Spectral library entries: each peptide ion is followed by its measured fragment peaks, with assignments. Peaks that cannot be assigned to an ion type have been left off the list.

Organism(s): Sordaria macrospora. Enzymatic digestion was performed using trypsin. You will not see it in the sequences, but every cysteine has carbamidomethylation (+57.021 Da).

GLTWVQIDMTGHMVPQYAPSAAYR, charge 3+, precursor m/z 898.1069
198.1240	1	internal-PQ-CO
226.1190	6	internal-PQ
254.1498	2	b3-H2O
260.1382	4	internal-TW-CO
270.1250	1	internal-TW-H2O
272.1607	6	b3
288.1353	6	internal-TW
326.1284	1	internal-GHM
389.1829	2	internal-PQY
414.2148	2	internal-WVQ
430.2434	2	a4
440.2294	7	b4-H2O
458.2362	2	b4
460.2196	2	internal-PQYA
529.3143	2	a5
539.2993	3	b5-H2O
557.3041	2	b5
664.3397	18	y6
735.3782	10	y7
1004.4647	3	y18^2
1026.4943	3	y9
1105.5275	2	y10-H2O
1106.5305	2	y10-NH3
1123.5538	100	y10
1222.6241	13	y11
1353.6636	8	y12
1470.6611	2	b13
1547.7262	3	y14
1569.7573	4	b14
1894.8463	6	y17
2118.9714	12	y19-NH3
2136.0034	13	y19
2235.0869	13	y20
2421.1274	3	y21
Assignment confidence: 99%

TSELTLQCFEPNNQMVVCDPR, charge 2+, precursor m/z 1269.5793
197.1285	1	internal-LT-H2O
215.1394	3	internal-LT
217.0813	1	internal-SE
242.1495	1	internal-LQ
254.1602	1	y2-H2O
255.1433	2	y2-NH3
272.1711	100	y2
289.0959	1	internal-QC
300.1187	5	b3-H2O
308.1070	1	internal-CF
318.1288	5	b3
330.1637	2	internal-SEL
343.1978	1	internal-TLQ
387.1961	2	y3
402.1783	2	internal-LQC
413.2032	4	b4-H2O
431.2135	5	b4
437.1499	2	internal-CFE
454.2029	1	internal-PNNQ
514.2503	10	b5-H2O
532.2617	5	b5
547.2264	11	y4
565.2064	2	internal-QCFE
585.2413	1	internal-PNNQM
627.3347	7	b6-H2O
645.3449	3	b6
646.2974	18	y5
684.3087	1	internal-PNNQMV
745.3656	9	y6
755.3911	2	b7-H2O
756.3813	2	b7-NH3
773.4028	3	b7
876.4083	7	y7
933.4226	2	b8
1004.4625	3	y8
1062.4718	1	b9-H2O
1118.5054	3	y9
1191.5278	1	b10-H2O
1192.5165	1	b10-NH3
1210.5360	2	y20-NH3^2
1232.5283	1	y10
1312.5636	4	y11-NH3
1329.6016	55	y11
1441.6196	2	y12-NH3
1458.6571	6	y12
1605.7063	11	y13
1765.7727	5	y14
1875.7999	3	b16-NH3
1876.7423	5	y15-NH3
1892.8383	2	b16
1893.7986	6	y15
2006.9027	3	y16
2107.9038	1	y17
Assignment confidence: 99%